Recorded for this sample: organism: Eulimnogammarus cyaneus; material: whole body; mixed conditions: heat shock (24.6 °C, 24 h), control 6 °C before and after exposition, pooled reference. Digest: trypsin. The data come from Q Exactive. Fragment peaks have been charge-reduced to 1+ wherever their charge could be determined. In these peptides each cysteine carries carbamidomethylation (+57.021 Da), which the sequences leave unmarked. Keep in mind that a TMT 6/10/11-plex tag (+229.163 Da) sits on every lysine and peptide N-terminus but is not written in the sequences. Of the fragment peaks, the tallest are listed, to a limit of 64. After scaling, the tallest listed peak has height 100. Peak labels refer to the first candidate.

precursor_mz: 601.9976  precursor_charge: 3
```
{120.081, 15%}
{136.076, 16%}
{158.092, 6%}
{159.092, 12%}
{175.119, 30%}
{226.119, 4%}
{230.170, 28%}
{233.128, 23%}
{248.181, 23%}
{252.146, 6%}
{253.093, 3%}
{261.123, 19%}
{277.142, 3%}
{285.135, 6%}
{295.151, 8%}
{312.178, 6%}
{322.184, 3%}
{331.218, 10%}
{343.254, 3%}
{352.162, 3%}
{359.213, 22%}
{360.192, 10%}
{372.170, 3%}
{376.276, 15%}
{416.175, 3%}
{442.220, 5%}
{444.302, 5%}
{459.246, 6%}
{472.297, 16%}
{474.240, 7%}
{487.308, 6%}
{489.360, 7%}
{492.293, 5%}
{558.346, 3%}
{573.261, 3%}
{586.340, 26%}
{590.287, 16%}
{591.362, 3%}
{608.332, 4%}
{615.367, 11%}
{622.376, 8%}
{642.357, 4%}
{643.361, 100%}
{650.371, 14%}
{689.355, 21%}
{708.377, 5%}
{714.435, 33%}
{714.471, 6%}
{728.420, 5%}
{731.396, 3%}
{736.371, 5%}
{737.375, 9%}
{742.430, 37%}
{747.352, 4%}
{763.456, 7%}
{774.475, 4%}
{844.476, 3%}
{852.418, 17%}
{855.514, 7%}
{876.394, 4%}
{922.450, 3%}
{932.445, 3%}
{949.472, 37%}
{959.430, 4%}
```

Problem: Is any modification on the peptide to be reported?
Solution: No, nothing to report.

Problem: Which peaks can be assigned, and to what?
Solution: 175.119 y(1), 312.178 y(2), 459.246 y(3), 590.287 y(4), 689.355 y(5), 852.418 y(6), 949.472 y(7), 359.213 b(1), 472.297 b(2), 586.340 b(3), 643.361 b(4), 742.430 b(5), 855.514 b(6), 158.092 y(1)-NH3, 295.151 y(2)-NH3, 442.220 y(3)-NH3, 573.261 y(4)-NH3, 932.445 y(7)-NH3, 331.218 a(1), 444.302 a(2), 558.346 a(3), 615.367 a(4), 714.435 a(5), 233.128 int PY-CO, 261.123 int PY, 285.135 int FH, 360.192 int PYV, 416.175 int MFH, 120.081 immonium F, 136.076 immonium Y, 230.170 tag ion

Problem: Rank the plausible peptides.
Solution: EINGVLPYVMFHR
Match confidence: high

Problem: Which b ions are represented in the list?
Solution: b1, b2, b3, b4, b5 and b6.

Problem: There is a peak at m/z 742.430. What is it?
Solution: m/z 742.430 is labelled b(5), which refers to the first 5 residues (EINGV), charge 1+.